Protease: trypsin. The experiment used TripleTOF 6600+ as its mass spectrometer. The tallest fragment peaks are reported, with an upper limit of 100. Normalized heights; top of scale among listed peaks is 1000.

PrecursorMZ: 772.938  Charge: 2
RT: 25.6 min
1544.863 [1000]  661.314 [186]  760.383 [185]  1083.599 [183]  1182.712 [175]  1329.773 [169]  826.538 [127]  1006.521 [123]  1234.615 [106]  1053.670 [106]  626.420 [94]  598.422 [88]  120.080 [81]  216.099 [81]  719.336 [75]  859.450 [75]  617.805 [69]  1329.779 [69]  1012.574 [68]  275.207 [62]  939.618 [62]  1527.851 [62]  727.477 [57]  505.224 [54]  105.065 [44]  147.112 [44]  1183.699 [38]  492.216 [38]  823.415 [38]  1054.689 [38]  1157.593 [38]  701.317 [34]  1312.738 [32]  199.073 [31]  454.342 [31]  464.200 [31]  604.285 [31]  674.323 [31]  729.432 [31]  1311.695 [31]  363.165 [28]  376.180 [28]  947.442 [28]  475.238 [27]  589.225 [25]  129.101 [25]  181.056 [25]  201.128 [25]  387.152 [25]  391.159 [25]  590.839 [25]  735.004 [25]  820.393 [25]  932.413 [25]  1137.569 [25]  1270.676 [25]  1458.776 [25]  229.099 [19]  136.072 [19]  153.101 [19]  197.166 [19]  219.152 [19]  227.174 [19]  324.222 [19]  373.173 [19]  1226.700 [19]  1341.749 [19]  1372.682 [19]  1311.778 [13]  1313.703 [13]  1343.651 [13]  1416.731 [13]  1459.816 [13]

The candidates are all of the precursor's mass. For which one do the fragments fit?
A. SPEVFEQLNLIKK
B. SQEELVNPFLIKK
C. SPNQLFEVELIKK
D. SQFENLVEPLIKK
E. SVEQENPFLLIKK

D = SQFENLVEPLIKK.

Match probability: 0.99
Explained peaks: 147.112: y1; 275.207: y2; 598.422: y5; 727.477: y6; 826.538: y7; 939.618: y8; 1053.670: y9; 1182.712: y10; 1329.779: y11; 729.432: y12++; 216.099: b2; 363.165: b3; 492.216: b4; 719.336: b6; 947.442: b8; 1157.593: b10; 1270.676: b11; 129.101: y1-H2O; 1311.778: y11-H2O; 1312.738: y11-NH3; 199.073: b2-NH3; 589.225: b5-NH3; 701.317: b6-H2O; 1544.863: parent; 391.159: int FEN; 120.080: immonium F
Likely also present: KVIITAPSSDAPMFVVGVNEDK/3 at m/z 773.07, with 454.342: b4; 505.224: y4; 626.420: b6; 661.314: y6; 760.383: y7; 859.450: y8; 1006.521: y9; 1012.574: b10; 1083.599: b11; 1137.569: y10; 1234.615: y11; 1311.695: b13; 1458.776: b14